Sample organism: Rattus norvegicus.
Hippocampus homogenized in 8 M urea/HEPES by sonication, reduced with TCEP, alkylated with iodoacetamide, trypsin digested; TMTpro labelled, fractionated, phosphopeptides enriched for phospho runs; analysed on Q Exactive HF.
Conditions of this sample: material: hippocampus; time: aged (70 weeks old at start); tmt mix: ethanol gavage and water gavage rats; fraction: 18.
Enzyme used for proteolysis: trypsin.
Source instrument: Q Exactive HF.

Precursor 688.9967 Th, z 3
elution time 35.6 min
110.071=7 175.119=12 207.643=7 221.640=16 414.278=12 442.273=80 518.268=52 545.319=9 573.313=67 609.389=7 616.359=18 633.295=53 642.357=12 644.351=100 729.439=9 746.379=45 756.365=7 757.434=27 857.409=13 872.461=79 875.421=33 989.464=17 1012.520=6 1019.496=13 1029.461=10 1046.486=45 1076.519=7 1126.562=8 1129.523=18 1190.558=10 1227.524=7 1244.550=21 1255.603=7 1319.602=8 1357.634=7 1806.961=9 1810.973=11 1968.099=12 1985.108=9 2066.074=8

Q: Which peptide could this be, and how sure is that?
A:
1. [TMTpro]-HMALDM[Oxidation]GNEIDTQNR 99%

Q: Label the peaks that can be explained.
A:
- 110.071: imm(H)
- 175.119: y1
- 221.640: b1++
- 414.278: a1
- 442.273: b1
- 518.268: y4
- 545.319: a2
- 573.313: b2
- 616.359: a3
- 633.295: y5
- 644.351: b3
- 729.439: a4
- 746.379: y6
- 757.434: b4
- 857.409: y7-H2O
- 872.461: b5
- 875.421: y7
- 989.464: y8
- 1012.520: b7-CH4SO
- 1019.496: b6
- 1029.461: y9-NH3
- 1046.486: y9
- 1076.519: b7
- 1126.562: b8-CH4SO
- 1129.523: y10-CH4SO
- 1190.558: b8
- 1244.550: y11-CH4SO
- 1255.603: b9-CH4SO
- 1319.602: b9
- 1357.634: y12-CH4SO